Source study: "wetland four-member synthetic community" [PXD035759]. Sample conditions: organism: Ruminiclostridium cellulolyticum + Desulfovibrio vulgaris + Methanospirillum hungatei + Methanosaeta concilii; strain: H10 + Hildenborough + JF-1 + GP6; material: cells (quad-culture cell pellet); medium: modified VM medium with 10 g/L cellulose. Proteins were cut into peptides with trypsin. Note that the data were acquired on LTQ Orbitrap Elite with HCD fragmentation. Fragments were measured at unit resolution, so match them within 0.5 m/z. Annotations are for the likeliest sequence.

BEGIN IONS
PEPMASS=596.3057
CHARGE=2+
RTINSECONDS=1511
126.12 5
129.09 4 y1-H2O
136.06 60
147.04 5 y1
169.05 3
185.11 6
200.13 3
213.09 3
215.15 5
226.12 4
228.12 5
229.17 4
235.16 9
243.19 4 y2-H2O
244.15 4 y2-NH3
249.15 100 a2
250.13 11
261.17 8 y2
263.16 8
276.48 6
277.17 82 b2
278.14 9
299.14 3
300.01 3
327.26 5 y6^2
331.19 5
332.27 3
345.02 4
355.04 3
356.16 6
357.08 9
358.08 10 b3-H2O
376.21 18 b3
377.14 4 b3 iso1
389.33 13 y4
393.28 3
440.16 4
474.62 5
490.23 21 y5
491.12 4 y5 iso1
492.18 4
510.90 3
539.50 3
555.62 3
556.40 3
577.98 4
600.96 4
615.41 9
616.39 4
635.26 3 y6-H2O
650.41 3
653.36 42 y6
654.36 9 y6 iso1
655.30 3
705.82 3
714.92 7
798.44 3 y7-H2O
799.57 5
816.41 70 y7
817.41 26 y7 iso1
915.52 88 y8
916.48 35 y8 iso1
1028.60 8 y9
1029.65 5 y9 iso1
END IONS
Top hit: YLVYYTGANK - 0.99
PTMs: none
Chemical formula: C57H82N12O16
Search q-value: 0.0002
Observed mass: 1190.597 Da